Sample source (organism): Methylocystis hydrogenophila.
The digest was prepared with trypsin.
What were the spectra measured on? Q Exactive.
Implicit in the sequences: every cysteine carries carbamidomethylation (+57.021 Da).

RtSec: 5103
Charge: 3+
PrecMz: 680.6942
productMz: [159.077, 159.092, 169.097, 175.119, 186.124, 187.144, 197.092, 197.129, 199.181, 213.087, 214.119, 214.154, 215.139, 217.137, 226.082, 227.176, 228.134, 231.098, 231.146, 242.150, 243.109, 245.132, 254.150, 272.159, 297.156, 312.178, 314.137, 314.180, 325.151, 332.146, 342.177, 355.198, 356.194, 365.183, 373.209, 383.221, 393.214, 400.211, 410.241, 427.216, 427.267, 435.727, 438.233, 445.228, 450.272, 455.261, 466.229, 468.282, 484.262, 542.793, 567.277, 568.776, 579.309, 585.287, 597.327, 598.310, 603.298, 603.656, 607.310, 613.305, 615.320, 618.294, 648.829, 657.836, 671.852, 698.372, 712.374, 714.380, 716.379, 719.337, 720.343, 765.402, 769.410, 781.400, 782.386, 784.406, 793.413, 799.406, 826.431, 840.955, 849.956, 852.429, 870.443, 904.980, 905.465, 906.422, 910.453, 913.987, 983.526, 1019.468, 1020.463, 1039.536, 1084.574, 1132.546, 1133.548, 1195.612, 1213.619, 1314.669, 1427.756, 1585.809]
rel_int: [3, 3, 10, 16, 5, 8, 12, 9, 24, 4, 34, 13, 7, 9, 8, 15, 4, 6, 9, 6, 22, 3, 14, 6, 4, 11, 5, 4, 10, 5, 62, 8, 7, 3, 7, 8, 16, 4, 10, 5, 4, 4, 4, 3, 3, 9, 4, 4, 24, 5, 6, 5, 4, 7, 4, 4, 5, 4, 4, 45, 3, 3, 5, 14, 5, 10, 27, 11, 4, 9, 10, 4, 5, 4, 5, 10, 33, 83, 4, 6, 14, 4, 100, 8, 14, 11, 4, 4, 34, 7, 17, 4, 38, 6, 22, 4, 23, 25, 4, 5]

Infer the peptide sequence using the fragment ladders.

The precursor ion (m/z 680.6942, charge 3+) has a neutral mass of 2039.061 Da.

For the y series, read from the C-terminus and start from water plus a proton (19.018):
y1 175.119: +156.101 = R
y2 312.178: +137.059 = H
y4 484.262: +172.084 = maybe A + T; order not shown
y5 613.305: +129.043 = E
y6 712.374: +99.069 = V
y7 799.406: +87.032 = S
y8 870.443: +71.037 = A
y9 983.526: +113.083 = L/I
y10 1084.574: +101.048 = T
y11 1213.619: +129.045 = E
y12 1314.669: +101.050 = T
y? 1585.809: +271.140 = maybe D + R; order not shown
Beyond the last y ion, up to the whole peptide (MH+): 454.26 = a stretch that the mass alone does not identify

b series (read from the N-terminus; start 1.007, a proton):
b2 214.119: +213.112 = maybe G + R, or N + V; order not shown
b3 342.177: +128.058 = Q
b4 455.261: +113.084 = L/I

That gives <gap 213.112>QL<gap 271.140>TETLASVE<gap 172.084>HR; these steps do not settle the rest. I and L are not distinguished.

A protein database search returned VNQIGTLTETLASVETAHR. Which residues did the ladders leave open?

213.112 = VN (calculated 213.111)
271.140 = GTL (calculated 271.153)
172.084 = TA (calculated 172.085)
Its calculated mass is 2039.065 Da, and the precursor gives 2039.061.

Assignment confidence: confident, 99%
Ions assigned: int. GT = 159.077, y1 = 175.119, a2 = 186.124, int. TL-CO = 187.144, b2-NH3 = 197.092, int. TL-H2O = 197.129, int. TE-H2O = 213.087, b2 = 214.119, int. QI-CO = 214.154, int. TL = 215.139, int. TE = 231.098, int. QI = 242.150, int. NQ = 243.109, int. IGT-H2O = 254.150, int. IGT = 272.159, y2 = 312.178, int. TET-H2O = 314.137, a3 = 314.180, b3-NH3 = 325.151, int. TET = 332.146, b3 = 342.177, int. NQI = 356.194, int. GTLT = 373.209, y7++ = 400.211, y8-NH3++ = 427.216, a4 = 427.267, y8++ = 435.727, b4-NH3 = 438.233, int. TLTE = 445.228, b4 = 455.261, y4 = 484.262, y10++ = 542.793, y11-H2O++ = 598.310, y11++ = 607.310, y5 = 613.305, y12-H2O++ = 648.829, y12++ = 657.836, y6 = 712.374, y13++ = 714.380, y7-H2O = 781.400, y7-NH3 = 782.386, y15-H2O++ = 784.406, y15++ = 793.413, y7 = 799.406, y16-H2O++ = 840.955, y16++ = 849.956, y8-H2O = 852.429, y8 = 870.443, y17-H2O++ = 904.980, y17-NH3++ = 905.465, y17++ = 913.987, y9 = 983.526, b10-H2O = 1039.536, y10 = 1084.574, y11-H2O = 1195.612, y11 = 1213.619, y12 = 1314.669, y15 = 1585.809